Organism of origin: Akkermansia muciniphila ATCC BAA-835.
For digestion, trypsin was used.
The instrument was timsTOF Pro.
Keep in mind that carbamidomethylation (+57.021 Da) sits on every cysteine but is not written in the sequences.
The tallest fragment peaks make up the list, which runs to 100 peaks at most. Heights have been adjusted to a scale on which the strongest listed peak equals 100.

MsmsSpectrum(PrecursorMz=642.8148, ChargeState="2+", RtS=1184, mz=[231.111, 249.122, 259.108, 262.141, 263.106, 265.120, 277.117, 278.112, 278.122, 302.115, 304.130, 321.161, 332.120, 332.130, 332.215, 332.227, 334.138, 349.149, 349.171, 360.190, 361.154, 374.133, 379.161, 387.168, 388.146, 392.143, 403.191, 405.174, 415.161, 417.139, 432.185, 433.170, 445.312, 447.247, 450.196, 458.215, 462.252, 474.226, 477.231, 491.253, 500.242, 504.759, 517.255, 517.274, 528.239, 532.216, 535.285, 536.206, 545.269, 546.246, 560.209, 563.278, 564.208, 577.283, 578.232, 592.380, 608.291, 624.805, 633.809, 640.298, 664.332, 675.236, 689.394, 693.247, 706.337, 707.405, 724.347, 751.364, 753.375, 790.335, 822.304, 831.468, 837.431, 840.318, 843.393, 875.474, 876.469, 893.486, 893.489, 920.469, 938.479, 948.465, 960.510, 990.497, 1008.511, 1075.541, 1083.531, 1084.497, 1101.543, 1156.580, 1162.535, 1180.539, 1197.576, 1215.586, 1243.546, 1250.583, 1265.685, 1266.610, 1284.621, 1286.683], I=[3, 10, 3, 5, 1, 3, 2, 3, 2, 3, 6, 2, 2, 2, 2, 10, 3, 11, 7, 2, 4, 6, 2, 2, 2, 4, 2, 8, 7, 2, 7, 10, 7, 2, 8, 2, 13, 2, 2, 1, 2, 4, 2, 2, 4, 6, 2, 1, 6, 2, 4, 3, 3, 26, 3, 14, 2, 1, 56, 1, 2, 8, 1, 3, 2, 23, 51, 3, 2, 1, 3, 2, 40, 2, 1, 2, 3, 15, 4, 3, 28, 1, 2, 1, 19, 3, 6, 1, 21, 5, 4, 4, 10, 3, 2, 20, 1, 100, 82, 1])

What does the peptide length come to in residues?
A total of 10 residues.

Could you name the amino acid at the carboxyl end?
K = lysine.

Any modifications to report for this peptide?
The answer is no.

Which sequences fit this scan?
EFDWDFIGKK
Reliability: very strong, 99%

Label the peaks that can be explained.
{"y_3": 332.227, "y_4": 445.312, "y_5": 592.380, "y_6": 707.405, "y_7": 893.489, "y_7^2": 447.247, "y_8": 1008.511, "y_8^2": 504.759, "b_2": 277.117, "b_3": 392.143, "b_5": 693.247, "b_6": 840.318, "y_6-H2O": 689.394, "y_7-H2O": 875.474, "y_8-H2O": 990.497, "b_2-H2O": 259.108, "b_3-H2O": 374.133, "b_4-H2O": 560.209, "b_5-H2O": 675.236, "b_6-H2O": 822.304, "a_2": 249.122, "p-H2O^2": 633.809, "p": 1284.621, "int DWD": 417.139, "int FDWD": 564.208}
Another precursor seems to contribute: ANYTLFDLSDK [z=2] - y_2 262.141, b_3 349.149, y_3 349.171, b_4 450.196, y_4 462.252, b_5 563.278, y_5 577.283, y_6 724.347, y_7 837.431, y_8 938.479, y_9 1101.543, y_10 1215.586